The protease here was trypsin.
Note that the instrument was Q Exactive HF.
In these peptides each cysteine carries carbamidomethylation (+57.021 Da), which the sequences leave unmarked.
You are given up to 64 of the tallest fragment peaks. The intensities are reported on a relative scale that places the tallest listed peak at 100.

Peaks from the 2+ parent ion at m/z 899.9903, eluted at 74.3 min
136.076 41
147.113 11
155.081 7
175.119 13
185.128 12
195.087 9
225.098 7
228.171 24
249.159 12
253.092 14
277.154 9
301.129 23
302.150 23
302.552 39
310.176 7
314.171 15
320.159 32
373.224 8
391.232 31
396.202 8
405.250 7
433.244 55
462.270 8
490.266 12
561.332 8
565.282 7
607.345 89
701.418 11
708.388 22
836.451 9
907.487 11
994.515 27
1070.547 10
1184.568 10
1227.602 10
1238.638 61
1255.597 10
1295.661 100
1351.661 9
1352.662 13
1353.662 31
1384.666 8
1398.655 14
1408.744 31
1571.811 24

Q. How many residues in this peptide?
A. 16 residues.

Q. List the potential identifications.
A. VKYLGPFSAQTPSYLK (confident)

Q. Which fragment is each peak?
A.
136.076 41 Y immonium
147.113 11 y1+
155.081 7 internal GP
175.119 13 unknown
185.128 12 unknown
195.087 9 unknown
225.098 7 unknown
228.171 24 b2+
249.159 12 internal YL-CO
253.092 14 unknown
277.154 9 internal YL
301.129 23 unknown
302.150 23 internal GPF
302.552 39 unknown
310.176 7 unknown
314.171 15 unknown
320.159 32 unknown
373.224 8 b3-H2O+
391.232 31 b3+
396.202 8 unknown
405.250 7 y3-H2O+
433.244 55 unknown
462.270 8 internal KYLG
490.266 12 unknown
561.332 8 b5+
565.282 7 unknown
607.345 89 y5+
701.418 11 unknown
708.388 22 y6+
836.451 9 y7+
907.487 11 y8+
994.515 27 y9+
1070.547 10 unknown
1184.568 10 unknown
1227.602 10 unknown
1238.638 61 y11+
1255.597 10 unknown
1295.661 100 y12+
1351.661 9 unknown
1352.662 13 unknown
1353.662 31 unknown
1384.666 8 unknown
1398.655 14 unknown
1408.744 31 y13+
1571.811 24 y14+

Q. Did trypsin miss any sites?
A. Yes: after K2 (1 in all).

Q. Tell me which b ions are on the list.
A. b2, b3 and b5.

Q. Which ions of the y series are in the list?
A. y1, y5, y6, y7, y8, y9, y11, y12, y13 and y14.